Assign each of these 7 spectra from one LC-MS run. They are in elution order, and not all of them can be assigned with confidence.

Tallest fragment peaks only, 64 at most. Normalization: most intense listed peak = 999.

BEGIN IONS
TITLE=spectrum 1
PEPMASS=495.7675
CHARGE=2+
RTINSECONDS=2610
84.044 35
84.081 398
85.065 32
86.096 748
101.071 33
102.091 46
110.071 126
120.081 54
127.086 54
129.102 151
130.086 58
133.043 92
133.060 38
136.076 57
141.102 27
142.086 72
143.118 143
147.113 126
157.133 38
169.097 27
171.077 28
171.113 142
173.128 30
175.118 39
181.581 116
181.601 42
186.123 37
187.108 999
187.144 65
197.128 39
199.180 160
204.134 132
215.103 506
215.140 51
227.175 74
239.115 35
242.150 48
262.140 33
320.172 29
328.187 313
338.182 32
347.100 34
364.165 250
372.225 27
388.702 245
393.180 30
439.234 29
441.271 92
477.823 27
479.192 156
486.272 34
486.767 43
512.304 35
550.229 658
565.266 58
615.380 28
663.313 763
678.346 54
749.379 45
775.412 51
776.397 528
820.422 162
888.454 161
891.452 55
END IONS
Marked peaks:
84.081: immonium K-17
86.096: immonium L/I
129.102: y1-18
130.086: y1-17
143.118: a2
147.113: y1
171.113: b2
242.150: b3
262.140: y2
393.180: y3
486.767: precursor-18^2
565.266: y5
678.346: y6
749.379: y7
820.422: y8
891.452: y9
ID: VAAALTAMDK
Confidence: 0.98
Alternative assignments: none
PTMs: none | Bond coverage: 8 of 9

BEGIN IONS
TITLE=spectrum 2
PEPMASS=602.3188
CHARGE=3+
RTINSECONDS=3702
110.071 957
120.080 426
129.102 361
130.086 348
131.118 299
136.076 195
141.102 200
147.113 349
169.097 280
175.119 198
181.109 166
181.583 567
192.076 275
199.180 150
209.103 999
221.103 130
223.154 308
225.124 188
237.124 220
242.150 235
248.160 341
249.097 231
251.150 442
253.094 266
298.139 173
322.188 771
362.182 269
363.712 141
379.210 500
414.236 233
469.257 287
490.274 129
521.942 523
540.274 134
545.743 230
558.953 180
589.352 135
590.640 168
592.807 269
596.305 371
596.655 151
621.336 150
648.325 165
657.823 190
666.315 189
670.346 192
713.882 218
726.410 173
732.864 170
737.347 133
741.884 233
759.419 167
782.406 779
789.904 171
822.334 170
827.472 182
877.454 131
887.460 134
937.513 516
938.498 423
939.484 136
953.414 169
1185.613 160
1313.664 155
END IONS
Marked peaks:
110.071: immonium H
129.102: y1-18
130.086: y1-17
147.113: y1
225.124: b2-17
242.150: b2
248.160: y2
362.182: b3-17
363.712: y6^2
379.210: b3
414.236: y7^2
521.942: y13^3
540.274: b9^2
589.352: y5
592.807: y10^2
621.336: b5
648.325: y11-18^2
666.315: b11^2
713.882: y12^2
726.410: y6
782.406: y13^2
827.472: y7
1313.664: y11
ID: LQHLEN(deam)ELTHDIITK
Confidence: 0.95
Alternative assignments: none
PTMs: deamidation on N6 | Bond coverage: 10 of 14

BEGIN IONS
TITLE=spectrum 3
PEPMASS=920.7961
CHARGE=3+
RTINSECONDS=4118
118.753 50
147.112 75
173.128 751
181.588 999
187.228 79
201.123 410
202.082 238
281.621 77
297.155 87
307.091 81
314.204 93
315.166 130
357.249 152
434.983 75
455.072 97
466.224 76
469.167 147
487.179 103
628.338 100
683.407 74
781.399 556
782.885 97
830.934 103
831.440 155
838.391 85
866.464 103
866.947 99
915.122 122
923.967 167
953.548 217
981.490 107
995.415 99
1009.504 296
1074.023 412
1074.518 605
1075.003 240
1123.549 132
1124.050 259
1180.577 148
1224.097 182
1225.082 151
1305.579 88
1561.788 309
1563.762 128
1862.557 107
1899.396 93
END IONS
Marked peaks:
147.112: y1
173.128: a2
201.123: b2
202.082: internal-SN
297.155: internal-LSN-18
314.204: b3
315.166: internal-LSN
357.249: y3
683.407: y6
781.399: y13^2
830.934: y14^2
831.440: y14^2 isotope
838.391: b16-17^2
866.464: y15^2
915.122: precursor-17^3
953.548: y8
1009.504: y18^2
1074.023: y19^2
1074.518: y19^2 isotope
1123.549: y20^2
1124.050: y20^2 isotope
1180.577: y21^2
1224.097: y22^2
1561.788: y13
ID: SLLSNVEGDNAVPMQHN(deam)NRPTQPLK
Confidence: 0.85
Alternative assignments: SLLSNVEGDNAVPMQ(deam)HNNRPTQPLK (confidence 0.10)
PTMs: deamidation on N17 | Bond coverage: 13 of 24

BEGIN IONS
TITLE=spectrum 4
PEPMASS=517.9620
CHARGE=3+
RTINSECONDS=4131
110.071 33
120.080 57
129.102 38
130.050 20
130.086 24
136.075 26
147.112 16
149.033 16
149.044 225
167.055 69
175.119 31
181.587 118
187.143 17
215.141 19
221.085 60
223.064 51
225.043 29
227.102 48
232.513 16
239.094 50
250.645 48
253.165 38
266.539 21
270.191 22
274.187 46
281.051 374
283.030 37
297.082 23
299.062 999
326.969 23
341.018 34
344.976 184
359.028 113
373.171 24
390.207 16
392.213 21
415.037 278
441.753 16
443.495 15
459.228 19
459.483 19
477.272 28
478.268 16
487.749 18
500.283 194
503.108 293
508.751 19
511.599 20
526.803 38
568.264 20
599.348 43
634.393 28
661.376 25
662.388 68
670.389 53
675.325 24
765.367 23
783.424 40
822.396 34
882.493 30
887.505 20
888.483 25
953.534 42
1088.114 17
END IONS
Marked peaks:
175.119: y1
250.645: y4^2
274.187: y2
392.213: b7^2
441.753: b8^2
477.272: b9^2
500.283: y4
526.803: b10^2
599.348: y5
670.389: y6
783.424: b7
882.493: b8
953.534: b9
ID: KLPEVSEVAVPEVR
Confidence: 0.80
Alternative assignments: none

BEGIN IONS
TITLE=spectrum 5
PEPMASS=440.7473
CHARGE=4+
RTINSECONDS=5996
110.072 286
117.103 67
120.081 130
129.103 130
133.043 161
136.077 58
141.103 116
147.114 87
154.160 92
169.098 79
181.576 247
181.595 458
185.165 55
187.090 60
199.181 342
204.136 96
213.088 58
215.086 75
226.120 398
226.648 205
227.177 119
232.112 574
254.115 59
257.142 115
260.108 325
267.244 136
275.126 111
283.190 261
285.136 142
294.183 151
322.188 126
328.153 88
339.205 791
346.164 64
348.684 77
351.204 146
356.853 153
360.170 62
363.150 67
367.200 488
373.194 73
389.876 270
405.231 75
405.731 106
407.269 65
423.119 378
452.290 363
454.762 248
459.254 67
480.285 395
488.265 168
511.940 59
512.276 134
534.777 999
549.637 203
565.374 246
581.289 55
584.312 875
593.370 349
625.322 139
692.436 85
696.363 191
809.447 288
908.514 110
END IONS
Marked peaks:
110.072: immonium H
120.081: immonium F
129.103: y1-18
133.043: immonium C(cam)
147.114: y1
199.181: a2
204.136: y2
227.177: b2
232.112: internal-VC(cam)-28
254.115: internal-GN(-nh3)V
257.142: internal-HF-28
260.108: internal-VC(cam)
275.126: internal-HH
285.136: internal-HF
322.188: internal-LAH
346.164: internal-AHH
348.684: y6^2
351.204: y3
356.853: y9^3
367.200: internal-LGN(-nh3)V
373.194: internal-LVC(cam)
389.876: y10^3
405.231: y7^2
452.290: a5
454.762: y8^2
480.285: b5
488.265: y4
511.940: y14^3
534.777: y9^2
549.637: y15^3
565.374: a6
584.312: y10^2
593.370: b6
625.322: y5
692.436: b7
696.363: y6
809.447: y7
908.514: y8
ID: LLGN(-nh3)VLVC(cam)VLAHHFGK
Confidence: 0.70
Alternative assignments: none

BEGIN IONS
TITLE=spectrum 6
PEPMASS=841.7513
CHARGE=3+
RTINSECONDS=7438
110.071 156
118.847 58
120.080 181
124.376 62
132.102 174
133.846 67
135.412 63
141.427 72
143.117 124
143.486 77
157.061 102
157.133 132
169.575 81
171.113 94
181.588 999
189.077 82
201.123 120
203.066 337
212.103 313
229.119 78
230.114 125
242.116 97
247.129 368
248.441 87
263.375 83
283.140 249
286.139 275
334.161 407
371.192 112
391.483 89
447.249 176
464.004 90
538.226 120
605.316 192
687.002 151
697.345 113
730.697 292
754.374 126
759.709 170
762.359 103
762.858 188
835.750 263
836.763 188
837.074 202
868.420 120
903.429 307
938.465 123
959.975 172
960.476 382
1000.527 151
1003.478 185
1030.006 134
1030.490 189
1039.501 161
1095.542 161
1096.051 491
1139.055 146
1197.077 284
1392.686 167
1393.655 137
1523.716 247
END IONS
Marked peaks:
110.071: immonium H
132.102: y1
143.117: a2
171.113: b2
229.119: y2-18
247.129: y2
283.140: internal-PNA
286.139: b3
334.161: y3
371.192: internal-ADAL
447.249: y4
605.316: y6
762.359: b15^2
762.858: b15^2 isotope
835.750: precursor-18^3
903.429: b18^2
959.975: b19^2
960.476: b19^2 isotope
1000.527: y10
1003.478: b20^2
1030.006: b21-18^2
1030.490: b21-17^2
1095.542: b22^2
1139.055: b23^2
1392.686: b14
1523.716: b15
ID: VADALTNAVAHVDDMPNALSALSDL
Confidence: 0.90
Alternative assignments: none
PTMs: none | Bond coverage: 11 of 24 | Specificity: one end was not made by the enzyme

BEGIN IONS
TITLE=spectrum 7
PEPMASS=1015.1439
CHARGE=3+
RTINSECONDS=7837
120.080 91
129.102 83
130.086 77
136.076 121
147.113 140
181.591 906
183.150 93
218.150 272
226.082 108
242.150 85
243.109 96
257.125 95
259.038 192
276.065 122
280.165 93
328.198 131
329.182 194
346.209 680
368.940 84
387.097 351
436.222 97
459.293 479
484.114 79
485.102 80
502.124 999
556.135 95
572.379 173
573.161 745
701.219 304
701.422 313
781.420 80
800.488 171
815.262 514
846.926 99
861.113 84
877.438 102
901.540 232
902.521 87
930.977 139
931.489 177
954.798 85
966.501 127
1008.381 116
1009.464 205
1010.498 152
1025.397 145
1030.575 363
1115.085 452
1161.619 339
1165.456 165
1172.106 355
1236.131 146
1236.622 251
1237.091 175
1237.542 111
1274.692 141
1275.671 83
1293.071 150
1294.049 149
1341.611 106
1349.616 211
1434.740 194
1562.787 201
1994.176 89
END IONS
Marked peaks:
129.102: y1-18
130.086: y1-17
147.113: y1
218.150: y2
242.150: internal-LQ
243.109: internal-QN
257.125: internal-QGA
259.038: b2
328.198: y3-18
329.182: y3-17
346.209: y3
387.097: b3
459.293: y4
484.114: b4-18
485.102: b4-17
502.124: b4
556.135: b5-17
572.379: y5
573.161: b5
701.219: b6
701.422: y6
800.488: y7
815.262: b7
901.540: y8
930.977: y17^2
966.501: y18^2
1008.381: b9-17
1009.464: precursor-17^3
1025.397: b9
1030.575: y9
1115.085: y21^2
1161.619: y10
1165.456: b11-18
1172.106: y22^2
1236.131: y23^2
1236.622: y23^2 isotope
1274.692: y11
1434.740: y12
1562.787: y14
ID: C(pyrocam)DQDAQNPLSAGLQGAC(cam)LMETVELLQAK
Confidence: 0.75
Alternative assignments: none

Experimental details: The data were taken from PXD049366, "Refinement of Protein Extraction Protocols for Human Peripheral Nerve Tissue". The origin of the sample is Homo sapiens. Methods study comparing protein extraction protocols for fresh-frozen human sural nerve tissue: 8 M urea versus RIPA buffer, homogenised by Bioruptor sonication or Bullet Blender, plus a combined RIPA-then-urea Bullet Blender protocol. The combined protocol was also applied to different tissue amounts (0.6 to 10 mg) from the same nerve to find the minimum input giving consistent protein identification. Conditions of this sample: material: sural nerve tissue, fresh frozen; extract: RIPA buffer, Bullet Blender. The protease used was trypsin. The measurements used Orbitrap Eclipse as the mass spectrometer and HCD for fragmentation.